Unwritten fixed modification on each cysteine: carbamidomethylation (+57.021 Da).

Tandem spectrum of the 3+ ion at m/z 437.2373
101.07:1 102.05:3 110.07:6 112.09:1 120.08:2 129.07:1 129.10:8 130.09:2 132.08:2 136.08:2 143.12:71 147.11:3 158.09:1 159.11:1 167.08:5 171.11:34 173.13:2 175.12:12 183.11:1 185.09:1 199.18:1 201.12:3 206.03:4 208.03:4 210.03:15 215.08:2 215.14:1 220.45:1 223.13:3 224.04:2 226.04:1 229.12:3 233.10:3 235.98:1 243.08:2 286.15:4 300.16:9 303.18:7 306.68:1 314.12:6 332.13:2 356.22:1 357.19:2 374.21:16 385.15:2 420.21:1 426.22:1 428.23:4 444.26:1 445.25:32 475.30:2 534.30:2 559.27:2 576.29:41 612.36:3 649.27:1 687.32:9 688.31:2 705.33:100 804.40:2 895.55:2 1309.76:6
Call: NQGDALVHATRK
Probability correct: 0.90
Molecular formula: C54H92N20O18; Share of listed intensity explained: 7%; Backbone bonds with an ion: 6 of 11; Precursor neutral mass: 1308.690 Da
Assignments: 101.07 (imm. Q) | 110.07 (imm. H) | 112.09 (imm. R-NH3) | 129.10 (y(1)-H2O) | 130.09 (y(1)-NH3) | 147.11 (y(1)) | 306.68 (y(5)^2) | 356.22 (y(6)^2) | 475.30 (y(4)) | 534.30 (y(10)^2) | 612.36 (y(5)) | 895.55 (y(8))

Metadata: The protein sample was treated with trypsin for digestion. Peaks come from MaxQuant's processed lists, in which most multiply charged fragments are given as 1+.